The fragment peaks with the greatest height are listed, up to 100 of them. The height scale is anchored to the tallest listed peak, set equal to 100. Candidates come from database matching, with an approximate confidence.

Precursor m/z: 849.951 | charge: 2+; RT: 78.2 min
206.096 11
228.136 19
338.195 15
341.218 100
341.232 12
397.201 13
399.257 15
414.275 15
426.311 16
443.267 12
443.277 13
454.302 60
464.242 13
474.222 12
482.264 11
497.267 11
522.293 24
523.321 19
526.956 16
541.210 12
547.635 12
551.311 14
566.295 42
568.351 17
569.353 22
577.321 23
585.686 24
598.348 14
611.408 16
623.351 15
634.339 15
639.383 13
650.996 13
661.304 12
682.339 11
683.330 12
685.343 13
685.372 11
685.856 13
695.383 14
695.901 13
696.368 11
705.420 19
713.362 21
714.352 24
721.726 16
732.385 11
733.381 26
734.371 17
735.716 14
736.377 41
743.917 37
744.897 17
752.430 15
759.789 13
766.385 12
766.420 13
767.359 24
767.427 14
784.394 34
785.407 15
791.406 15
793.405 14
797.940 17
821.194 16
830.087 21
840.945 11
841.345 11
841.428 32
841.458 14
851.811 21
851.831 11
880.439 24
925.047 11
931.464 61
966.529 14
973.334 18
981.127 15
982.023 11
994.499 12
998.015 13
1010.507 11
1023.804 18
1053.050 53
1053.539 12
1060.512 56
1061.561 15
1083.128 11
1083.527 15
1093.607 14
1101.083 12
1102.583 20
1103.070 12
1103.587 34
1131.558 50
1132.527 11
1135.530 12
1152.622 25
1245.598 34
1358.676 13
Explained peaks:
y4	566.295
y5	713.362
y6	784.394
y7	931.464
y8	1060.512
y9	1131.558
y10	1245.598
y11	1358.676
y12++	736.377
y13++	793.405
b2	228.136
b3	341.218
b4	454.302
b5	568.351
b6	639.383
y6-H2O	766.385
b5-NH3	551.311
a4	426.311
prec-H2O++	840.945
prec-NH3++	841.428
Proposed peptide: LNLLNAQ[Deamidated]FAFDLYR
Confidence: 99%
Matched intensity: 34% | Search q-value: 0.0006 | Residues the ladder does not order: D11-R14

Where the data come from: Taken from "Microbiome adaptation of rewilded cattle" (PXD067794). This one is from Bos taurus. Sample details: material: feces; setting: rewilded free-ranging herd, forest and coastal foraging; extract: microbial cell protein, in-gel tryptic digest. Proteins were cut into peptides with trypsin. The data come from timsTOF Pro.